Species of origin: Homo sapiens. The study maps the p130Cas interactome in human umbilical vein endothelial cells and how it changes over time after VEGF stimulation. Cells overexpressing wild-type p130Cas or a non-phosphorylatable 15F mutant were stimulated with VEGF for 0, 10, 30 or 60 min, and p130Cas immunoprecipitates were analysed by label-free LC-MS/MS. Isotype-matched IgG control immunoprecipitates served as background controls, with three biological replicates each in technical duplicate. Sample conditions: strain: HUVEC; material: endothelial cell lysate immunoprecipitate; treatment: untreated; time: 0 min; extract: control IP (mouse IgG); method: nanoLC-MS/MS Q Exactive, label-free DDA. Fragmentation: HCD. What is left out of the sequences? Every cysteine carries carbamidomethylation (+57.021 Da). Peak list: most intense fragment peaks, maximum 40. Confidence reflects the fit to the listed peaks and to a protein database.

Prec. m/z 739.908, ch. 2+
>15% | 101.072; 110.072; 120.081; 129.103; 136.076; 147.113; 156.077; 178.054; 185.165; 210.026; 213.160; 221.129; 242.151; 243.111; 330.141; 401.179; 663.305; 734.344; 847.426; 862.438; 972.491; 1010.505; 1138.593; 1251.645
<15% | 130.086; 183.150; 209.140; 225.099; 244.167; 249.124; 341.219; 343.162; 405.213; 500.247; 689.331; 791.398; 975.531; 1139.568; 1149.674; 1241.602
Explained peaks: immonium Q 101.07; immonium H 110.07; immonium Y 136.08; y(1) 156.08; y(2)-H2O 225.10; y(2) 243.11; y(3) 330.14; int VIQ 341.22; y(4) 401.18; int IQY 405.21; y(5) 500.25; y(6) 663.31; y(7) 734.34; y(8) 847.43; y(9) 1010.51; b(10) 1149.67; y(11) 1251.65
Plausible peptides:
#1 KVIQYLAYVASSH 99%
Modifications: none
Formula: C69H107N17O19
Explained intensity: 44%
Backbone bonds with an ion: 10 of 12
Protein's organism: Homo sapiens
Observed mass: 1477.801 Da
Order not fixed by the main ion series: K1-V2, I3-Q4